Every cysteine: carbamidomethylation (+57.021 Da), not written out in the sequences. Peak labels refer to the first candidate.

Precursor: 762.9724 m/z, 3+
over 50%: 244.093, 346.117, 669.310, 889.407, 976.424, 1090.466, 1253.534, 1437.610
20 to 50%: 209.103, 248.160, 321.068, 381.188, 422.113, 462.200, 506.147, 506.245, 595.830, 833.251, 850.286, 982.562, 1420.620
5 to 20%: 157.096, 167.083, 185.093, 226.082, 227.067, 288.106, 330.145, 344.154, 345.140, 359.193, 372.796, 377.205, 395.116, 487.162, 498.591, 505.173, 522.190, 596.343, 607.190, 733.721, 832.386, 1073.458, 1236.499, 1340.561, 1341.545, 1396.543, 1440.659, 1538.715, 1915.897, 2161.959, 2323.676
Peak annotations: 248.160 [y2], 377.205 [y3], 506.245 [y4], 669.310 [y5], 832.386 [y6], 889.407 [y7], 976.424 [y8], 1090.466 [y9], 1253.534 [y10], 1340.561 [y11], 1437.610 [y12], 244.093 [b2], 345.140 [b3], 505.173 [b4], 850.286 [b7], 359.193 [y3-H2O], 1073.458 [y9-NH3], 1236.499 [y10-NH3], 226.082 [b2-H2O], 227.067 [b2-NH3], 487.162 [b4-H2O], 833.251 [b7-NH3], 157.096 [internal PS-CO], 167.083 [internal PS-H2O], 185.093 [internal PS], 321.068 [internal CC], 346.117 [internal CGQ], 422.113 [internal TCC], 462.200 [internal PSYN], 506.147 [internal CCGQ]
Sequence: DQTCCGQPSYNSGYYEETK, confident, 99%
PTMs: only the fixed ones | Molecular formula: C94H135N25O38S2 | Calculated monoisotopic mass: 2285.8841 Da | Explained intensity: 72% | Bonds covered: 14 of 18 | Observed mass: 2285.895 Da | Residues whose order the peaks leave open: D1-Q2, C5-Q7, T18-K19

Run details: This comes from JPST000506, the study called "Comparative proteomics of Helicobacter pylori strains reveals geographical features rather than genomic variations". Experimental condition: organism: Helicobacter pylori. Digestion was done with trypsin.